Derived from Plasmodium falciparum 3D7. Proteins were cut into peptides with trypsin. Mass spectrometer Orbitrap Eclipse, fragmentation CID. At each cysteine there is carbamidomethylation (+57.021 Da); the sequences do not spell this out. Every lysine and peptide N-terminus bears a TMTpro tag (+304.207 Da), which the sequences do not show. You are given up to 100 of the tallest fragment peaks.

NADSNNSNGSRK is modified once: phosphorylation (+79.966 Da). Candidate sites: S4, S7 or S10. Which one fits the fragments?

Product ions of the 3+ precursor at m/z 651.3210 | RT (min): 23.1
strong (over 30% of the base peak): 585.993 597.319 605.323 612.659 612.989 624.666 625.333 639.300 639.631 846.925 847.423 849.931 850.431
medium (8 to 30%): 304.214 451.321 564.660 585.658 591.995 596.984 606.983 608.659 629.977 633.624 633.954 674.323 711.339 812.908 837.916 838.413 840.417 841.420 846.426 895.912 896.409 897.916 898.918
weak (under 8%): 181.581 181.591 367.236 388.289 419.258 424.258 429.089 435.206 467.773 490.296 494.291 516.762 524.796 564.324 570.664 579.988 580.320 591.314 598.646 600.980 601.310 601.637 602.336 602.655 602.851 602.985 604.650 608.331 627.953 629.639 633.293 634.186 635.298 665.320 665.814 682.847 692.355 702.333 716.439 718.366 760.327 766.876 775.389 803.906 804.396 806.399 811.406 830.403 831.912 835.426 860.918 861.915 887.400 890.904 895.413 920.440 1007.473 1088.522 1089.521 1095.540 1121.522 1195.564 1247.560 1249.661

Fits S10, not S7: b7 at 1007.473 and b8 at 1121.522. The observation of y6^2 at 516.762, b5 at 806.399 and b6 at 920.440 is consistent with S10 and inconsistent with S4. The site is S10, that is, NADSNNSNGS(ph)RK.

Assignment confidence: 0.99
Peak annotations:
605.323  b3
625.333  y9-H3PO4^2
674.323  y9^2
451.321  y1
304.214  y2^2
419.258  b1
702.333  b11-H3PO4^2
920.440  b6
806.399  b5
718.366  y11-H3PO4^2
1247.560  b10-H3PO4
490.296  b2
665.814  y9-NH3^2
682.847  y10-H3PO4^2
467.773  y6-H3PO4^2
665.320  y9-H2O^2
516.762  y6^2
1249.661  y9-H3PO4
1007.473  b7
424.258  y5-H3PO4^2
1121.522  b8
367.236  y4-H3PO4^2
524.796  y7-H3PO4^2
692.355  b4